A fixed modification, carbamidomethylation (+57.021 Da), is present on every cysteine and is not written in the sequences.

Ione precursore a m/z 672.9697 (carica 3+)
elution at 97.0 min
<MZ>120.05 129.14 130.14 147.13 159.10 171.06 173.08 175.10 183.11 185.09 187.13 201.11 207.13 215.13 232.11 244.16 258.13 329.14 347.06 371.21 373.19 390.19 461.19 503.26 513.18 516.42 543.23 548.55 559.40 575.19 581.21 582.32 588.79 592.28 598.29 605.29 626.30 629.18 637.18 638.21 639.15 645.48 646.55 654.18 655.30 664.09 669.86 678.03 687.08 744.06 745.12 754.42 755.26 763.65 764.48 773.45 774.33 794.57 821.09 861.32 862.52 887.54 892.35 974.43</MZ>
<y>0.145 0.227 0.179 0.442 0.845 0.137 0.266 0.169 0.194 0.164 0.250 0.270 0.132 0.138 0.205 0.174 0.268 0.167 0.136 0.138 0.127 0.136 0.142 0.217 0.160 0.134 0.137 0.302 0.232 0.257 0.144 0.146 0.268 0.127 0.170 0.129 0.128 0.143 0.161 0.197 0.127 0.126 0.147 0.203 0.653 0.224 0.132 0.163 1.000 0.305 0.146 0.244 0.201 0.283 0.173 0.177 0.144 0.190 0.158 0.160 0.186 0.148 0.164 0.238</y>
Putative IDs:
1) DGAWTNPVGTCLFHNN[+0.9840]GR (95%)
Elemental formula: C86H125N27O28S
Calculated monoisotopic mass: 2015.8908 Da
Mass error: -1.8 ppm
Intensity explained: 36%
Cleavages seen: 12 of 17
Protein: HECT domain E3 ubiquitin protein ligase 4 (Hectd4, E9Q2E4)
Residues: 2449-2466
Organism: Mus musculus
Neutral mass: 2015.887 Da
What each peak is: y1 at 175.10, y2 at 232.11, y3 at 347.06, y4 at 461.19, y5 at 598.29, y10++ at 588.79, y11++ at 638.21, y12++ at 687.08, y13++ at 744.06, y14++ at 794.57, y15++ at 887.54, b2 at 173.08, b3 at 244.16, y2-NH3 at 215.13, y3-H2O at 329.14, y5-NH3 at 581.21, b5-H2O at 513.18, F immonium at 120.05, W immonium at 159.10

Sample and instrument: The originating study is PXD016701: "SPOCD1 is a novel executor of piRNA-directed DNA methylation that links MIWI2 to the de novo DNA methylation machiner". The sample was taken from Mus musculus. Sample conditions: material: foetal testis; time: embryonic day 16.5; genotype: Spocd1 HA-tagged (Spocd1HA/+); treatment: benzonase; extract: anti-HA immunoprecipitation. The protease here was trypsin. Peptides were fragmented with HCD and the spectra were recorded on Orbitrap Fusion Lumos. Fragments were measured at unit resolution, so match them within 0.5 m/z.